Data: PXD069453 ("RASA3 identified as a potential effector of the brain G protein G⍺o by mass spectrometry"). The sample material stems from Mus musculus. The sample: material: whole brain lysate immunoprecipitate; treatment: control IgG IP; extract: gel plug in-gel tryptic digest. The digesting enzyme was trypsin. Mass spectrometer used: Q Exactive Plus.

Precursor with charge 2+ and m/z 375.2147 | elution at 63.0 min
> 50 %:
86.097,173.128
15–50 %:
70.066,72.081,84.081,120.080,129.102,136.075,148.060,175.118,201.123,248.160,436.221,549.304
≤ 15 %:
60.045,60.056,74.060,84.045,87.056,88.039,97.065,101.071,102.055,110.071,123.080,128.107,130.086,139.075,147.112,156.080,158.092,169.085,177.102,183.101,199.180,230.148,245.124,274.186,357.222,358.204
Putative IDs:
1. SLIGMTK 95%
Calculated monoisotopic mass: 748.4153 Da; Bond coverage: 4 of 6; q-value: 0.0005; From protein: Sorting nexin-1 (Snx1, Q9WV80); Location: 215-221; Organism: Mus musculus
Assigned peaks: 60.05 [a1] | 74.06 [imm T] | 84.08 [imm K-NH3] | 86.10 [imm L/I] | 129.10 [y1-H2O] | 130.09 [y1-NH3] | 147.11 [y1] | 173.13 [a2] | 201.12 [b2] | 230.15 [y2-H2O] | 248.16 [y2] | 436.22 [y4] | 549.30 [y5]